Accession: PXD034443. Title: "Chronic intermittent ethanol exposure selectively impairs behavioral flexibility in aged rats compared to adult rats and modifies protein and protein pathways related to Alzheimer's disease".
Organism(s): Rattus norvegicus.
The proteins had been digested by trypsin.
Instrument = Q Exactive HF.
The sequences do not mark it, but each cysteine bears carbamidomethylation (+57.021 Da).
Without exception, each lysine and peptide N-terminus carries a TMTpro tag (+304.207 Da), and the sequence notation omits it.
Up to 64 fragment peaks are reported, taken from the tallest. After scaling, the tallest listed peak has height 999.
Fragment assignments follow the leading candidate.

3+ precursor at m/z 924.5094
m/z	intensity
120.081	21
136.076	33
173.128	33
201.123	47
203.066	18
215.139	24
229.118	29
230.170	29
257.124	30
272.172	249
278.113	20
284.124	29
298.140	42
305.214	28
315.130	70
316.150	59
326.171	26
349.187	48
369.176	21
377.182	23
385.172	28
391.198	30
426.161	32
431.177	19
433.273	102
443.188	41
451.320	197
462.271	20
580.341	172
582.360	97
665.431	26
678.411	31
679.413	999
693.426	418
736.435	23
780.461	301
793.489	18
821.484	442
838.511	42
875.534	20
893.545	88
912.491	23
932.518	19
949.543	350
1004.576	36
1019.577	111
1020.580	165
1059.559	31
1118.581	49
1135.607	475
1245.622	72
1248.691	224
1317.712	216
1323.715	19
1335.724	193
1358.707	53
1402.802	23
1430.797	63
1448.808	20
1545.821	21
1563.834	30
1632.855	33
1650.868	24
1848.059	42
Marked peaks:
- y1, 451.320
- y2, 582.360
- y3, 679.413
- y4, 780.461
- y5, 893.545
- y9, 1323.715
- b1, 433.273
- b2, 580.341
- b3, 693.426
- b4, 821.484
- b5, 949.543
- b6, 1020.580
- b7, 1135.607
- b8, 1248.691
- b9, 1335.724
- b10, 1448.808
- b11, 1563.834
- b12, 1650.868
- y5-H2O, 875.534
- y6-H2O, 1004.576
- b5-NH3, 932.518
- b7-NH3, 1118.581
- b9-H2O, 1317.712
- b10-H2O, 1430.797
- b11-H2O, 1545.821
- b12-H2O, 1632.855
- a3, 665.431
- a4, 793.489
- internal-LS-CO, 173.128
- internal-LS, 201.123
- internal-DS, 203.066
- internal-LT, 215.139
- internal-DL, 229.118
- internal-QQ, 257.124
- internal-DLS-H2O, 298.140
- internal-QAD, 315.130
- internal-DLS, 316.150
- internal-DSVE, 431.177
- internal-QQAD, 443.188
- imm. F, 120.081
- intact tag, 305.214
Ranking:
* QFLQQADLSIDSVELTPMK	secure, 99%
Modified residues: only the fixed ones
Molecular formula: C111[13C]14H205N25[15N]4O38S
Calculated mass: 2770.5072 Da
Matched intensity: 84%
Cleavages seen: 17 of 18
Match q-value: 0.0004
Protein match: Hyccin PI4KA lipid kinase complex subunit 2 (Hycc2, A0ABK0LQQ4)
Protein's organism: Rattus norvegicus
Residues whose order the peaks leave open: V13-E14